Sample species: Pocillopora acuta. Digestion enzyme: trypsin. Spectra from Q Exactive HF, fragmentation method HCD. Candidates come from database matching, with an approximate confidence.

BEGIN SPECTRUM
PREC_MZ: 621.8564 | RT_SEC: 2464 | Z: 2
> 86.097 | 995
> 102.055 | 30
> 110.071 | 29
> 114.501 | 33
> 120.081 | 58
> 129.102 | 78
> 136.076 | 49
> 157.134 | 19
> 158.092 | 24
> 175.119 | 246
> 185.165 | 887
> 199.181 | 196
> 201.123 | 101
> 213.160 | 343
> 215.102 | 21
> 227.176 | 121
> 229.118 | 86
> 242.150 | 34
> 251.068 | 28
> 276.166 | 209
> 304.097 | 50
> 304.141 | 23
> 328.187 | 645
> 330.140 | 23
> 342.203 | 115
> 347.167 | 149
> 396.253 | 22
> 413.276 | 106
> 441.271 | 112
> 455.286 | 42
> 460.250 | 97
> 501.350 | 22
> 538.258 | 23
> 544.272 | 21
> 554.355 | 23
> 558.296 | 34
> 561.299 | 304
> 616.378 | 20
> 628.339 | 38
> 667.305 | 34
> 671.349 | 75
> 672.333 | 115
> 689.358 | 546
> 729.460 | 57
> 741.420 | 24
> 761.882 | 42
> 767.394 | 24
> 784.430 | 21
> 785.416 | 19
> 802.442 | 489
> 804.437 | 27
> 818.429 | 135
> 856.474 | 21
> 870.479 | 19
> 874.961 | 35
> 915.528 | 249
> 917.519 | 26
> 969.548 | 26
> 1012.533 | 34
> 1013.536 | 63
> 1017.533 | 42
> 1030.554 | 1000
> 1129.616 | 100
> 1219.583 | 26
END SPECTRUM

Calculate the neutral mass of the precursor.
Neutral mass: 1241.698 Da; formula: (m/z − 1.00728) × 2.

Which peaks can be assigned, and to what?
[(175.119, "y1 +R"), (347.167, "y3 +GD"), (460.250, "y4 +L"), (561.299, "y5 +T"), (689.358, "y6 +Q"), (802.442, "y7 +L"), (915.528, "y8 +L"), (1030.554, "y9 +D"), (1129.616, "y10 +V"), (213.160, "b2 +LV"), (328.187, "b3 +D"), (441.271, "b4 +L"), (554.355, "b5 +L"), (158.092, "y1-NH3"), (330.140, "y3-NH3"), (544.272, "y5-NH3"), (671.349, "y6-H2O"), (672.333, "y6-NH3"), (784.430, "y7-H2O"), (785.416, "y7-NH3"), (1012.533, "y9-H2O"), (1013.536, "y9-NH3"), (185.165, "a2"), (413.276, "a4"), (199.181, "internal LL-CO"), (201.123, "internal DL-CO"), (215.102, "internal VD"), (227.176, "internal LL"), (229.118, "internal DL"), (242.150, "internal LQ"), (342.203, "internal DLL"), (86.097, "imm(L/I)")]

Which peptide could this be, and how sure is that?
LVDLLQTLGDR, very strong, 99%

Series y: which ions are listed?
y1, y3, y4, y5, y6, y7, y8, y9 and y10.

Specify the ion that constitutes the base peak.
m/z 1030.554 corresponds to y9, i.e. the last 9 residues (DLLQTLGDR), charge 1+.